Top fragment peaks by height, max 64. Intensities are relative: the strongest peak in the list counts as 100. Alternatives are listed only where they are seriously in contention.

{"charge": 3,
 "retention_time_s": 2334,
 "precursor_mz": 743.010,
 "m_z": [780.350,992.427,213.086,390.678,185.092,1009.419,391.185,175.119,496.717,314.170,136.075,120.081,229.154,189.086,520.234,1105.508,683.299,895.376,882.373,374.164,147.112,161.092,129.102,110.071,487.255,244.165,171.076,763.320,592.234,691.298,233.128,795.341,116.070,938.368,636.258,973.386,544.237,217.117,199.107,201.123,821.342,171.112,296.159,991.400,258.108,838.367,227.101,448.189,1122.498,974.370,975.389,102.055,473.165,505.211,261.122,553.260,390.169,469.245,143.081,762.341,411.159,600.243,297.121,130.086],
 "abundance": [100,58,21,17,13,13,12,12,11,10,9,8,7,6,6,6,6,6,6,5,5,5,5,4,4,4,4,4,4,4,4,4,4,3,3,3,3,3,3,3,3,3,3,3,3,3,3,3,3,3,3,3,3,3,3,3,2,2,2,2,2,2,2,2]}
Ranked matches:
* STSSC[Carbamidomethyl]ISTNALLPDPYESER | 99%
PTMs: carbamidomethylation on C5
Elemental formula: C92H147N25O37S
Matched intensity: 70%
Bond coverage: 10 of 19
Protein: Histone-lysine N-methyltransferase SETD7 (SETD7, Q8WTS6)
Neutral mass: 2226.008 Da
Fragment matches:
mz,ion
175.12,y1 +R
520.23,y4 +ESE
683.30,y5 +Y
780.35,y6 +P
390.68,y6++
895.38,y7 +D
448.19,y7++
992.43,y8 +P
496.72,y8++
1105.51,y9 +L
553.26,y9++
189.09,b2 +ST
636.26,b6
1009.42,b10
1122.50,b11 +L
374.16,y3-NH3
762.34,y6-H2O
763.32,y6-NH3
171.08,b2-H2O
258.11,b3-H2O
161.09,a2
185.09,internal PD-CO
201.12,internal IS
213.09,internal PD
233.13,internal PY-CO
261.12,internal PY
102.06,imm(E)
136.08,imm(Y)

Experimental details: The sample was sourced from Homo sapiens. The sample: run type: fraction series; strain: HCCLM3; material: cells; health: hepatocellular carcinoma; method: Q Exactive, data-dependent LC-MS/MS. Spectra were acquired by HCD fragmentation.